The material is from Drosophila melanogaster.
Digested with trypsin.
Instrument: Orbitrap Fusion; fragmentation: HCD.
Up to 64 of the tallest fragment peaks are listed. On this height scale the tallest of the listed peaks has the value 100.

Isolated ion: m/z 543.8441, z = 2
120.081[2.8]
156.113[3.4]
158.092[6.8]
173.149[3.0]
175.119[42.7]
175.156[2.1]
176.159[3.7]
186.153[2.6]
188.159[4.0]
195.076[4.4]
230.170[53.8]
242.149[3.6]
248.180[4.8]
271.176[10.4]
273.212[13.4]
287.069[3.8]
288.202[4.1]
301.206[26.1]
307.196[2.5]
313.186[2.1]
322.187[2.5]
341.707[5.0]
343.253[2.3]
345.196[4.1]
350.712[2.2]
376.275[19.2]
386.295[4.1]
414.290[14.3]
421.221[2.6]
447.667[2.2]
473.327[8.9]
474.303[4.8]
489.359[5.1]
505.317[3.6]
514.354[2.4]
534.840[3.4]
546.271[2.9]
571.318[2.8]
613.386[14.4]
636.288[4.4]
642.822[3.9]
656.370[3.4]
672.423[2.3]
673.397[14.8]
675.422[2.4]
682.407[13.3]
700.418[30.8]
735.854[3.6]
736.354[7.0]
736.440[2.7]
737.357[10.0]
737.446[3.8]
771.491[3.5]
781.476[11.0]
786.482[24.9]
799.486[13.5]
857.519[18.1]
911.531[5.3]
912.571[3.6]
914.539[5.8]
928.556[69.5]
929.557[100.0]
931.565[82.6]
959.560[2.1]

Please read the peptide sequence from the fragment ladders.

The precursor at m/z 543.8441 with charge 2+ has a neutral mass of 1085.674 Da.

y ladder from the C-terminus, baseline water + proton = 19.018:
y1 175.119: +156.101 = R
y2 288.202: +113.083 = L/I
y4 474.303: +186.101 = a gap that fits S + V (order open)
y6 673.397: +199.094 = a gap that fits A + Q (order open)
y7 786.482: +113.085 = L/I
Final y -> MH+: 300.20 = A with the terminal +229.16

With a proton (1.007) as the starting point, the b ladder from the N-terminus reads:
b1 301.206: +300.199 = A with the terminal +229.16
b2 414.290: +113.084 = L/I
b4 613.386: +199.096 = a gap that fits A + Q (order open)
b5 700.418: +87.032 = S
b6 799.486: +99.068 = V
b7 912.571: +113.085 = L/I
Interval from the last b ion to the full peptide (MH+ less H2O): 156.10 = R

Reading, N- to C-terminus: (+229.16)-AL[199.096 Da]SVLR (unresolved stretches are given as masses). I and L are not distinguished.

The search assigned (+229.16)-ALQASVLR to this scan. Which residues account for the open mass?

199.096: QA, 199.096 by calculation
The whole peptide comes to 1085.676 Da, against 1085.674 measured.

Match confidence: 98%
Labelled peaks: 175.119: y1; 288.202: y2; 474.303: y4; 673.397: y6; 786.482: y7; 301.206: b1; 414.290: b2; 613.386: b4; 700.418: b5; 799.486: b6; 912.571: b7; 158.092: y1-NH3; 271.176: y2-NH3; 656.370: y6-NH3; 682.407: b5-H2O; 781.476: b6-H2O; 273.212: a1; 386.295: a2; 514.354: a3; 672.423: a5; 771.491: a6; 534.840: p-H2O++; 313.186: int. LQA; 230.170: intact tag